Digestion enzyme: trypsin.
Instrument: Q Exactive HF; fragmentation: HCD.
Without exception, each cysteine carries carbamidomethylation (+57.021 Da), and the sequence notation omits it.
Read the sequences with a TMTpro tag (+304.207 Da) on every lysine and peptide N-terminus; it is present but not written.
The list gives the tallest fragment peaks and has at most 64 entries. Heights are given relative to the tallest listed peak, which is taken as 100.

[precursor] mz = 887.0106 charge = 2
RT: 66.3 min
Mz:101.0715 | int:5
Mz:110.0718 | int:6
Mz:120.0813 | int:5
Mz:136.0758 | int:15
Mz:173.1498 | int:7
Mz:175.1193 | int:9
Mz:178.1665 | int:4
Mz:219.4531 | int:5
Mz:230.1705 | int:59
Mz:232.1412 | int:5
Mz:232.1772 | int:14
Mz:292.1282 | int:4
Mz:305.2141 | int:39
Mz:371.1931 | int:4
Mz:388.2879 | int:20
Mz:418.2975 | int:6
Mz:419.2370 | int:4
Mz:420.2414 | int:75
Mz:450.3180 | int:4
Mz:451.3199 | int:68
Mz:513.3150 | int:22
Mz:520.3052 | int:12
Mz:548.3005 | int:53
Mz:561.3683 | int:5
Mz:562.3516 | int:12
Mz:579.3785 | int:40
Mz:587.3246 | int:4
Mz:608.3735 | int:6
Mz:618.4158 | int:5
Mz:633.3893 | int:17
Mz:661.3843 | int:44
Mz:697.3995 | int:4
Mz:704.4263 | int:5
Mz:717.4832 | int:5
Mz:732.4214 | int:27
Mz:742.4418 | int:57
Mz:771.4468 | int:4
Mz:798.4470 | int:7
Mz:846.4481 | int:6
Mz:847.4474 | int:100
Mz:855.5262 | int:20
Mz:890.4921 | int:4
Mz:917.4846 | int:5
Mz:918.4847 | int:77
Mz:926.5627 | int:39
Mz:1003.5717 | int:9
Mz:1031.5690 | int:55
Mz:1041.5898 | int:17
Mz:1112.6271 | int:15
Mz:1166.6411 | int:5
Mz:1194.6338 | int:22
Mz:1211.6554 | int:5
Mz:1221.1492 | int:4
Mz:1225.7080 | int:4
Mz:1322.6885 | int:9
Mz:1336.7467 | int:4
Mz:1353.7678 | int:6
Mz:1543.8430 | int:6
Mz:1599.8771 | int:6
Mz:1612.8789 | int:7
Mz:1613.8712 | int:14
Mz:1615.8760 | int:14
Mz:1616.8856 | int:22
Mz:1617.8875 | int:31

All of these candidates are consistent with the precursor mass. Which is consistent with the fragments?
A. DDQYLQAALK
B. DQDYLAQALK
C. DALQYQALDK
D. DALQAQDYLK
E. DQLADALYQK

DQLADALYQK, candidate E. Matched b and y ion counts: 4 for A, 6 for B, 6 for C, 6 for D and 18 for E.

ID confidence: 99%
Assigned peaks: y1 at 451.3199, y2 at 579.3785, y3 at 742.4418, y4 at 855.5262, y5 at 926.5627, y6 at 1041.5898, y7 at 1112.6271, y8 at 1225.7080, y9 at 1353.7678, b1 at 420.2414, b2 at 548.3005, b3 at 661.3843, b4 at 732.4214, b5 at 847.4474, b6 at 918.4847, b7 at 1031.5690, b8 at 1194.6338, b9 at 1322.6885, y2-H2O at 561.3683, y2-NH3 at 562.3516, y9-NH3 at 1336.7467, a2 at 520.3052, a3 at 633.3893, a4 at 704.4263, a6 at 890.4921, a7 at 1003.5717, a8 at 1166.6411, internal YQ at 292.1282, internal LADA at 371.1931, imm Q at 101.0715, imm Y at 136.0758, tag ion at 305.2141